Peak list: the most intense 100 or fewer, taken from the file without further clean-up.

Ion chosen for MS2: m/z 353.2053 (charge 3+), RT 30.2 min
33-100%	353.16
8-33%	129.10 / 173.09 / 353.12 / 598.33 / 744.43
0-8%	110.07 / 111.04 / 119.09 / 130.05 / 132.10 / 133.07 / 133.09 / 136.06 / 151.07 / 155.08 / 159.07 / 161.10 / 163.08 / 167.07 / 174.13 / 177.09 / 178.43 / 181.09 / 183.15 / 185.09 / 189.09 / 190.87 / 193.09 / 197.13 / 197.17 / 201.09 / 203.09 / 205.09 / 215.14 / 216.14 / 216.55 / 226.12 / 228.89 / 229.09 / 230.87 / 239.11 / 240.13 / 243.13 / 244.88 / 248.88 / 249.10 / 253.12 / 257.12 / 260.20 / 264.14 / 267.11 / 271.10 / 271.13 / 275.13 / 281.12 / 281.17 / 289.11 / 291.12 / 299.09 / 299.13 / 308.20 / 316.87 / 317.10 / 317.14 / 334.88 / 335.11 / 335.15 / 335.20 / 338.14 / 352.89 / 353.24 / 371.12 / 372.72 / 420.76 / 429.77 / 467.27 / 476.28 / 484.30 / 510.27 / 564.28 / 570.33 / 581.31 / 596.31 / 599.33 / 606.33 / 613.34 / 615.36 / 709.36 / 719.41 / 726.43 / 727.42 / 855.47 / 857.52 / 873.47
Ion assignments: 132.10 [y1+ +I], 260.20 [y2+ +K], 308.20 [y5++ +RAQ], 744.43 [y6+ +E], 372.72 [y6++], 857.52 [y7+ +L], 201.09 [b2+ +AE], 726.43 [y6-H2O+], 420.76 [y7-NH3++], 581.31 [b5-H2O+], 173.09 [a2+], 484.30 [int(RAQK)]
Assignment: AELERAQKI (prob. 98%)
Formula: C45H80N14O15
Source protein: Centrosomal protein of 89 kDa (CEP89, Q96ST8)
Protein positions: 568-576
Taxon: Homo sapiens
Measured neutral mass: 1056.594 Da
Order not fixed by the main ion series: A1-E2, R5-Q7

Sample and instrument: Taxon: Homo sapiens. Conditions of this sample: material: primary tumor tissue (large intestine); clinical group: mucinous adenocarcinoma; extract: HLA class I peptides (W6/32 immunoprecipitation). Digestion enzyme: none used. Tandem mass spectra were obtained on Orbitrap Ascend.